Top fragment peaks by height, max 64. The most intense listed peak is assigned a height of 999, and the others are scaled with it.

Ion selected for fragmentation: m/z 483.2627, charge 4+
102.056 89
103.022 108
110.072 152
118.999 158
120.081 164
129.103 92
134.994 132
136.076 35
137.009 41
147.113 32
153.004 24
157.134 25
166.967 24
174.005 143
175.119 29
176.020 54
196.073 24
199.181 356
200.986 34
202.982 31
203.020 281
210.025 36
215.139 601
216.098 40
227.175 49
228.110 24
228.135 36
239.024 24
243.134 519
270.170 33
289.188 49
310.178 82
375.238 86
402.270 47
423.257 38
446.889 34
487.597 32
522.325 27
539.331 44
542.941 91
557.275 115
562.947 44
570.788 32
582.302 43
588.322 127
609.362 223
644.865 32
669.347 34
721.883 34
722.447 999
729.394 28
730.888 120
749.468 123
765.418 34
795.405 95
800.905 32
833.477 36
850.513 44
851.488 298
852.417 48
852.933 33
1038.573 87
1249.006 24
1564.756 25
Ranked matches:
1) LLNEGDLHGMTPLHLAAK (prob. 0.99)
Cleavages seen: 12 of 17 | Measured neutral mass: 1929.022 Da
Fragment ions: 102.056 immonium E, 110.072 immonium H, 129.103 y(1)-H2O, 147.113 y(1), 199.181 a(2), 227.175 b(2), 270.170 y(5)^2+, 289.188 y(3), 375.238 y(7)^2+, 402.270 y(4), 487.597 y(14)^3+, 539.331 y(5), 588.322 y(11)^2+, 644.865 y(12)^2+, 721.883 y(14)-H2O^2+, 730.888 y(14)^2+, 749.468 y(7), 795.405 y(15)^2+, 833.477 y(8)-NH3, 850.513 y(8), 1038.573 y(10)

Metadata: The analysed material came from Homo sapiens. Proteolysis: trypsin. Fragmentation = HCD.